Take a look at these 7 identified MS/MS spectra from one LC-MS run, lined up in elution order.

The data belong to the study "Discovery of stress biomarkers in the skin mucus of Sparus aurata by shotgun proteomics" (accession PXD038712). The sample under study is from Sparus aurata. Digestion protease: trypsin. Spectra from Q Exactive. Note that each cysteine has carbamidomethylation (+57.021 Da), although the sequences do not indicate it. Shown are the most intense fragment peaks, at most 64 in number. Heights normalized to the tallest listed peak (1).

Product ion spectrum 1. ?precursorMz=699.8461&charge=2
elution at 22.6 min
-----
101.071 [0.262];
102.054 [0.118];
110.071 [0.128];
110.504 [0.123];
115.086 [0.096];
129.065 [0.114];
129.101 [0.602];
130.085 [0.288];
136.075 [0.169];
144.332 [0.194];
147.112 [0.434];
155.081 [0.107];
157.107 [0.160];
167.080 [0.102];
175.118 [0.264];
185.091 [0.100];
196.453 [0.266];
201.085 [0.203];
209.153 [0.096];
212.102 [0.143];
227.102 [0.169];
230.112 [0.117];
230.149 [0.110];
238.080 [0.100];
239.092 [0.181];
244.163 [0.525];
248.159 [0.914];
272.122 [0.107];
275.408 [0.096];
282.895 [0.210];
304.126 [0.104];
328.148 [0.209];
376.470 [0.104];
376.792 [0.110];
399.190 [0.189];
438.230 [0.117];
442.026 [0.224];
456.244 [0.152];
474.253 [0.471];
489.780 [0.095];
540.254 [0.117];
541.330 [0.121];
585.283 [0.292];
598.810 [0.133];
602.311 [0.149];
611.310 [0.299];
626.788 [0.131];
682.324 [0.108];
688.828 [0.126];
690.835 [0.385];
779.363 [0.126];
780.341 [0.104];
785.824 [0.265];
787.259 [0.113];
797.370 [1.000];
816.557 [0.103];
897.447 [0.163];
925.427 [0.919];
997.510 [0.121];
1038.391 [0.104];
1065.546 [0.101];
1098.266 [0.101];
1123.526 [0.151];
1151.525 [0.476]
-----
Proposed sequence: RPLEDADQPETK
How sure: 90%
Close rivals: none
Calculated mass: 1397.6787 Da
Intensity explained: 57%
Source protein: Far upstream element (FUSE) binding protein 1 (FUBP1, A0A671V8A5)
Organism: Sparus aurata
Order taken from the database: R1-D5, A6-D7, P9-E10
Labelled peaks: 101.07 -> imm(Q), 102.05 -> imm(E), 129.10 -> y(1)-H2O, 130.09 -> y(1)-NH3, 147.11 -> y(1), 227.10 -> PE internal, 230.15 -> y(2)-H2O, 248.16 -> y(2), 328.15 -> PET internal, 399.19 -> b(7)²⁺, 456.24 -> y(4)-H2O, 474.25 -> y(4), 585.28 -> y(5)-NH3, 602.31 -> y(5), 611.31 -> b(5), 626.79 -> b(11)²⁺, 690.84 -> parent-H2O²⁺, 779.36 -> b(7)-H2O, 780.34 -> b(7)-NH3, 797.37 -> b(7), 925.43 -> b(8), 1123.53 -> a(10), 1151.53 -> b(10)

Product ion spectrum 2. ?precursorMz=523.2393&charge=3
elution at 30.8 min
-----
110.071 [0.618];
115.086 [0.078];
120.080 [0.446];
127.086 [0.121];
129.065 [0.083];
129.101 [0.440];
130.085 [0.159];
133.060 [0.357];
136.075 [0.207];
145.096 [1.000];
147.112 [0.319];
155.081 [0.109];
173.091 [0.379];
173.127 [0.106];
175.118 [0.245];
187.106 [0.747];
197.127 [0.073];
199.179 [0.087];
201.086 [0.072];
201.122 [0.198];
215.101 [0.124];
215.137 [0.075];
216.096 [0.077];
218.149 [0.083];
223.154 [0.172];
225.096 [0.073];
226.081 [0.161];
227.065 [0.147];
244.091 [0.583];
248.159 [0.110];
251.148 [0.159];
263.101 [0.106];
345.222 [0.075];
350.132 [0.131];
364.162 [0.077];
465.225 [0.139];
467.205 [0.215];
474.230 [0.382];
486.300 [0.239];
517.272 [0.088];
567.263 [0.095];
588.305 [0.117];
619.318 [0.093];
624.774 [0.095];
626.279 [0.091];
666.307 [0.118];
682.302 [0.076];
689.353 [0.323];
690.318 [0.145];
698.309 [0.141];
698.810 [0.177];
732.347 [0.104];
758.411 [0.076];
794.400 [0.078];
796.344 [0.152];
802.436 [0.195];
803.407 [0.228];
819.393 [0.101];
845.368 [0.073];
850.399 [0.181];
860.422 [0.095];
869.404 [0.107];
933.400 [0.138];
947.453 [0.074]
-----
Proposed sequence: TAFDSIHNSEAM[Oxidation]TK
How sure: 99%
Close rivals: none
Calculated mass: 1566.6984 Da
Intensity explained: 42%
Order taken from the database: T1-A2, S5-I6, S9-M12
Labelled peaks: 110.07 -> imm(H), 120.08 -> imm(F), 129.10 -> y(1)-H2O, 130.09 -> y(1)-NH3, 145.10 -> a(2), 147.11 -> y(1), 155.08 -> b(2)-H2O, 173.09 -> b(2), 248.16 -> y(2), 350.13 -> FDS internal, 467.21 -> y(8)²⁺, 567.26 -> y(10)²⁺, 624.77 -> y(11)²⁺, 666.31 -> y(12)-CH4SO²⁺, 682.30 -> y(6), 698.31 -> y(12)²⁺, 698.81 -> y(12)²⁺ M+1, 732.35 -> y(7)-CH4SO, 796.34 -> y(7), 869.40 -> y(8)-CH4SO, 933.40 -> y(8)

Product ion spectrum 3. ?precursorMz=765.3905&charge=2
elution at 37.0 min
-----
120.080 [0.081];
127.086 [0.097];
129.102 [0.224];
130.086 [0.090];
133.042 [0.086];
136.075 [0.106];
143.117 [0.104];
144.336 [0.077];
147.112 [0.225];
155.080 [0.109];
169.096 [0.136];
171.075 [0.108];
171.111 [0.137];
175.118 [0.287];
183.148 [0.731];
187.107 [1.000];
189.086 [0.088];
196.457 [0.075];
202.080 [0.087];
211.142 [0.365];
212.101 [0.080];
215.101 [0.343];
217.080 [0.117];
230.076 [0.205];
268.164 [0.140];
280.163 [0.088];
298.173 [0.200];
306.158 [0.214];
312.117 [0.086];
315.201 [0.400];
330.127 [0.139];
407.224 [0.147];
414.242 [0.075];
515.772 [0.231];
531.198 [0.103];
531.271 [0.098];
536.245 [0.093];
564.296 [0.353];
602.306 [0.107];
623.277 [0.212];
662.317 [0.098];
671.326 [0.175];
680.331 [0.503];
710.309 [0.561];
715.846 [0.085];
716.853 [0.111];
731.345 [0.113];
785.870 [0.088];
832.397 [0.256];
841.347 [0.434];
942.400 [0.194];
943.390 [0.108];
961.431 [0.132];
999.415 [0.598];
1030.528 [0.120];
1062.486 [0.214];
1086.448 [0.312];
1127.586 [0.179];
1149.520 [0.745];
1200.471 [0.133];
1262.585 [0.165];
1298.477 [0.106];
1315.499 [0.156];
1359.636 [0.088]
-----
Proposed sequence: VAPLSTETEASEPAK
How sure: 99%
Close rivals: none
Calculated mass: 1528.7621 Da
Intensity explained: 32%
Source protein: Craniofacial development protein 1 (cfdp1, A0A671Y5V9)
Organism: Sparus aurata
Order taken from the database: S11-E12, P13-A14
Labelled peaks: 129.10 -> y(1)-H2O, 130.09 -> y(1)-NH3, 143.12 -> a(2), 147.11 -> y(1), 171.11 -> b(2), 268.16 -> b(3), 298.17 -> y(3)-NH3, 315.20 -> y(3), 531.27 -> y(5), 602.31 -> y(6), 671.33 -> y(13)-H2O²⁺, 680.33 -> y(13)²⁺, 715.85 -> y(14)²⁺, 731.35 -> y(7), 832.40 -> y(8), 961.43 -> y(9), 1062.49 -> y(10), 1149.52 -> y(11), 1262.59 -> y(12), 1359.64 -> y(13)
Looks chimeric with: DVDNSGTMSSTEMR (2+), giving 175.12 -> y(1), 215.10 -> b(2), 306.16 -> y(2), 330.13 -> b(3), 531.20 -> b(5), 536.25 -> y(4), 623.28 -> y(5), 710.31 -> y(6), 841.35 -> y(7), 942.40 -> y(8), 999.42 -> y(9), 1086.45 -> y(10)

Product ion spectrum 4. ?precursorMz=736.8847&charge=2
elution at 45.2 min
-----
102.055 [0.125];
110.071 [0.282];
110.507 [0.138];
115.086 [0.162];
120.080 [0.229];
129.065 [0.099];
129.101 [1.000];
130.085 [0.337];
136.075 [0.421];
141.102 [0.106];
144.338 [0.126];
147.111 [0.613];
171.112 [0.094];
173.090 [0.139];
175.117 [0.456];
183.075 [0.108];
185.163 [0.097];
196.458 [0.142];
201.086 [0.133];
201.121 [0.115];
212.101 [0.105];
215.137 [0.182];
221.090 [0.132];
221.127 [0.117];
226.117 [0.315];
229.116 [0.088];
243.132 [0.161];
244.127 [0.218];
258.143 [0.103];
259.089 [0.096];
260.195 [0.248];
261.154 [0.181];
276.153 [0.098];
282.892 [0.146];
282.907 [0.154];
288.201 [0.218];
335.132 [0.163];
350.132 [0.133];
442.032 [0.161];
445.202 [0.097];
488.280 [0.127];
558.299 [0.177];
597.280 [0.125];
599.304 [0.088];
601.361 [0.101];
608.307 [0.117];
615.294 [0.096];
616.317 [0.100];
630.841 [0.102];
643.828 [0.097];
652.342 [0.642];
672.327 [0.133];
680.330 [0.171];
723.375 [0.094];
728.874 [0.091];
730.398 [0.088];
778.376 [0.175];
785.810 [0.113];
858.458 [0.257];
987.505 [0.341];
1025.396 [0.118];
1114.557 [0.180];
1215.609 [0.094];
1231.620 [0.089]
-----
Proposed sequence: LEDKEQEIAEIR
How sure: 99%
Close rivals: none
Calculated mass: 1471.7518 Da
Intensity explained: 22%
Source protein: Lamin A (LMNA, A0A671W445)
Organism: Sparus aurata
Order taken from the database: A9-E10
Labelled peaks: 102.06 -> imm(E), 175.12 -> y(1), 215.14 -> a(2), 243.13 -> b(2), 288.20 -> y(2), 488.28 -> y(4), 558.30 -> y(9)²⁺, 597.28 -> b(5)-H2O, 601.36 -> y(5), 615.29 -> b(5), 680.33 -> y(11)²⁺, 730.40 -> y(6), 858.46 -> y(7), 987.51 -> y(8)

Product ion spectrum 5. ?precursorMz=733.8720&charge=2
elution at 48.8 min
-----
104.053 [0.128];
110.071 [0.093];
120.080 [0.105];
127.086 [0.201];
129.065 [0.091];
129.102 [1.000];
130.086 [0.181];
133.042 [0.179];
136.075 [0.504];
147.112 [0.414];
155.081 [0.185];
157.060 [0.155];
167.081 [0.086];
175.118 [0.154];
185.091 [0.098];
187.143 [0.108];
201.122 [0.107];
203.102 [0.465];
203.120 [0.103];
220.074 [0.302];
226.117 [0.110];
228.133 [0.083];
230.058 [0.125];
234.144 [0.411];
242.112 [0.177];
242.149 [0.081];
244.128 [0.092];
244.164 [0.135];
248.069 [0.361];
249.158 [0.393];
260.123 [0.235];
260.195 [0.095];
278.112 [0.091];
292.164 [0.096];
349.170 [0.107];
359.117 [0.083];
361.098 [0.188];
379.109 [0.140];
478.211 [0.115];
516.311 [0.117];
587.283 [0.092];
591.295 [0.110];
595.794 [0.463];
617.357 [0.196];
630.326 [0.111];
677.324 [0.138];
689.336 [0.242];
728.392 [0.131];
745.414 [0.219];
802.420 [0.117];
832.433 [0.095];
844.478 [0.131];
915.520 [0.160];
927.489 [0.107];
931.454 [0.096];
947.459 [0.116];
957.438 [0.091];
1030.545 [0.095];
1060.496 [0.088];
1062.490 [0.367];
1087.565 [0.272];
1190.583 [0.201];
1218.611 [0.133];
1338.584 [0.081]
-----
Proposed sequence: LYKDDQLLEDSK
How sure: 99%
Close rivals: none
Calculated mass: 1465.7300 Da
Intensity explained: 41%
Source protein: Elongin-B (ELOB, A0A671YSA9)
Organism: Sparus aurata
Order taken from the database: Q6-L7
Labelled peaks: 129.10 -> y(1)-H2O, 130.09 -> y(1)-NH3, 136.08 -> imm(Y), 147.11 -> y(1), 234.14 -> y(2), 249.16 -> a(2), 349.17 -> y(3), 359.12 -> DDQ internal, 478.21 -> y(4), 587.28 -> y(10)-NH3²⁺, 591.30 -> y(5), 595.79 -> y(10)²⁺, 677.32 -> y(11)²⁺, 832.43 -> y(7), 947.46 -> y(8), 1062.49 -> y(9), 1190.58 -> y(10)
Looks chimeric with: KDYEEIGPSICR (2+), giving 175.12 -> y(1), 244.13 -> b(2), 689.34 -> y(6), 802.42 -> y(7), 931.45 -> y(8), 1060.50 -> y(9), 1338.58 -> y(11)

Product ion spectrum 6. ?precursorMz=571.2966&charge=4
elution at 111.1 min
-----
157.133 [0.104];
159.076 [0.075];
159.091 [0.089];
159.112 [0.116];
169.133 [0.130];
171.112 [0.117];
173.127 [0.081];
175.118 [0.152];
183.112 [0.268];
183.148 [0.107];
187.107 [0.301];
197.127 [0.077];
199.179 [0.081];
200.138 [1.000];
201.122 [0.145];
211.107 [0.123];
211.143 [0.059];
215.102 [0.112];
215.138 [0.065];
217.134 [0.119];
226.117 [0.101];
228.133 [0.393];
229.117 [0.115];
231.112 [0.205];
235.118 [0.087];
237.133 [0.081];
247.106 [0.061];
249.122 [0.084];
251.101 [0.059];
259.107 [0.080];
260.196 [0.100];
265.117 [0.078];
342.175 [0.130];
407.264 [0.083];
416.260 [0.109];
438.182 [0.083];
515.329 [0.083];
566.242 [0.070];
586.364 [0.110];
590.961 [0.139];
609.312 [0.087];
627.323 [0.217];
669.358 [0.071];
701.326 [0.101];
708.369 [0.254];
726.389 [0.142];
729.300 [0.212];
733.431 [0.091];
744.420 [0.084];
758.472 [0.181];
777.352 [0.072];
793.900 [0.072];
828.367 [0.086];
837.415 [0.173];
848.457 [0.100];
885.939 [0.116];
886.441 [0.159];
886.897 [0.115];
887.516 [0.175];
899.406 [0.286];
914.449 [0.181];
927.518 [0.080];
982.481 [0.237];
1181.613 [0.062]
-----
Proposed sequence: NINLGPSGNPHAKPTDFDFLK
How sure: 99%
Close rivals: none
Calculated mass: 2281.1491 Da
Intensity explained: 37%
Source protein: Serine/threonine-protein kinase Sgk1 (SGK3, A0A671YLF5)
Organism: Sparus aurata
Order taken from the database: N1-I2, G8-N9, P10-H11, A12-K13, P14-D16, F17-D18, L20-K21
Labelled peaks: 200.14 -> a(2), 211.11 -> b(2)-NH3, 228.13 -> b(2), 260.20 -> y(2), 342.18 -> b(3), 407.26 -> y(3), 590.96 -> y(16)³⁺, 669.36 -> y(5), 708.37 -> y(12)²⁺, 793.90 -> y(14)²⁺, 837.42 -> y(15)²⁺, 885.94 -> y(16)²⁺, 886.44 -> y(16)²⁺ M+1, 914.45 -> y(17)²⁺, 982.48 -> y(8), 1181.61 -> y(10)
Looks chimeric with: HVVFGSVVEGLDVVKK (3+), giving 237.13 -> b(2), 627.32 -> b(6), 726.39 -> b(7), 758.47 -> y(7), 887.52 -> y(8)

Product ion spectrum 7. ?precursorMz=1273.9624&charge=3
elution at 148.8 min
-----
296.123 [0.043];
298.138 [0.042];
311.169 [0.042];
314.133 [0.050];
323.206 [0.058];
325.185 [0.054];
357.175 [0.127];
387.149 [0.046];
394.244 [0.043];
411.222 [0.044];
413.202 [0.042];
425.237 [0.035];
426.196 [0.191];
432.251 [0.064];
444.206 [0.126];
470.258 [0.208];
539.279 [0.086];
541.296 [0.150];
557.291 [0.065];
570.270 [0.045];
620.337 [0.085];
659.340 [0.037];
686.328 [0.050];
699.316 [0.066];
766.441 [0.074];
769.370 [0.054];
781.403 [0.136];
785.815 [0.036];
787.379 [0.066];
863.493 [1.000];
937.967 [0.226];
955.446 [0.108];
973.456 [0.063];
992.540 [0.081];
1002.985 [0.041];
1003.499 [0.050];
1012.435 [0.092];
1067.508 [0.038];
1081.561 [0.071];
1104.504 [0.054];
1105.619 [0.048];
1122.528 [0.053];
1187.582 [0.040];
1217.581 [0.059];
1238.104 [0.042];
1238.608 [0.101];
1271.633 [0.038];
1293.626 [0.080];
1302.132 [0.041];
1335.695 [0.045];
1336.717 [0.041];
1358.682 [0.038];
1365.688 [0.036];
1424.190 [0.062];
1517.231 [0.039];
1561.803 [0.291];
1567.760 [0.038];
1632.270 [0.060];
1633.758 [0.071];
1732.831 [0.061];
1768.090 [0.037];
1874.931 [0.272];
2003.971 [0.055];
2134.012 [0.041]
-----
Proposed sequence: DLQSLETWMLQTLQEEPSEPETELEPPKAPEPK
How sure: 90%
Close rivals: none
Calculated mass: 3818.8448 Da
Intensity explained: 84%
Source protein: protein disulfide-isomerase (TXNDC5, A0A671VRA8)
Organism: Sparus aurata
Order taken from the database: D1-Q3, L13-E15, P17-E19, P20-E21, T22-E23, P27-K28, P30-K33
Labelled peaks: 296.12 -> EPS-H2O internal, 298.14 -> APE internal, 314.13 -> EPS internal, 323.21 -> PPK internal, 357.18 -> b(3), 387.15 -> QEE internal, 394.24 -> PPKA internal, 426.20 -> b(4)-H2O, 432.25 -> y(8)²⁺, 444.21 -> b(4), 470.26 -> y(4), 539.28 -> b(5)-H2O, 541.30 -> y(5), 557.29 -> b(5), 570.27 -> PETEL internal, 620.34 -> PPKAPE internal, 686.33 -> b(6), 699.32 -> PETELE internal, 766.44 -> y(7), 769.37 -> b(7)-H2O, 781.40 -> y(14)²⁺, 787.38 -> b(7), 863.49 -> y(8), 937.97 -> y(17)²⁺, 955.45 -> b(8)-H2O, 973.46 -> b(8), 992.54 -> y(9), 1104.50 -> b(9), 1105.62 -> y(10), 1122.53 -> y(20)-NH3²⁺, 1187.58 -> y(21)²⁺, 1217.58 -> b(10), 1238.10 -> y(22)²⁺, 1238.61 -> y(22)²⁺ M+1, 1293.63 -> y(23)-NH3²⁺, 1302.13 -> y(23)²⁺, 1335.70 -> y(12), 1358.68 -> y(24)²⁺, 1424.19 -> y(25)²⁺, 1517.23 -> y(26)²⁺, 1561.80 -> y(14), 1567.76 -> y(27)²⁺, 1632.27 -> y(28)²⁺, 1874.93 -> y(17), 2003.97 -> y(18)